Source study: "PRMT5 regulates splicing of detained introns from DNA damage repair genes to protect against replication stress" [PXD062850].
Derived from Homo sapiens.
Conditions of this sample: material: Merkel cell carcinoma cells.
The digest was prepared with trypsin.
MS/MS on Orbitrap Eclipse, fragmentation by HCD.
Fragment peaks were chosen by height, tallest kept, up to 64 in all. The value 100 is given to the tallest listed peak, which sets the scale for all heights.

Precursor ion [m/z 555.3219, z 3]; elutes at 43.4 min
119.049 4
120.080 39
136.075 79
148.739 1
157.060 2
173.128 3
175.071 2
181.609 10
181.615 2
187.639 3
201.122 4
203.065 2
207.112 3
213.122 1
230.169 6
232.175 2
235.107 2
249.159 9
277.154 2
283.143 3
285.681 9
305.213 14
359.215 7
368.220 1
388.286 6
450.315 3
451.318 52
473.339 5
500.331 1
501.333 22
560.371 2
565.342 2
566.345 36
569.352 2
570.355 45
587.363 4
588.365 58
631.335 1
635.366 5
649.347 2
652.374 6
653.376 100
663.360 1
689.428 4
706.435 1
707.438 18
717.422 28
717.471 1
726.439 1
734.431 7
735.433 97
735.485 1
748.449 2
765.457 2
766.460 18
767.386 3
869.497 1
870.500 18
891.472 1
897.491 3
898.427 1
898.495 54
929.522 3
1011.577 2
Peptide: (tmtpro)-PVSFYISDK(tmtpro) (high, 99%)
Calculated mass: 1662.9478 Da | Mass error: -2.4 ppm | Share of listed intensity explained: 87% | Bond coverage: 7 of 8 | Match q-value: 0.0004 | Precursor neutral mass: 1662.944 Da
Fragment ions:
y_1 451.318
y_2 566.345
y_3 653.376
y_4 766.460
y_5 929.522
b_2 501.333
b_3 588.365
b_4 735.433
b_5 898.495
b_6 1011.577
y_3-H2O 635.366
y_4-H2O 748.449
b_3-H2O 570.355
b_4-H2O 717.422
a_2 473.339
a_3 560.371
a_4 707.438
a_5 870.500
internal IS-CO 173.128
internal SD-CO 175.071
internal IS 201.122
internal SD 203.065
internal SF-CO 207.112
internal SF 235.107
internal YI-CO 249.159
internal YI 277.154
imm. F 120.080
imm. Y 136.075
cleaved tag 305.213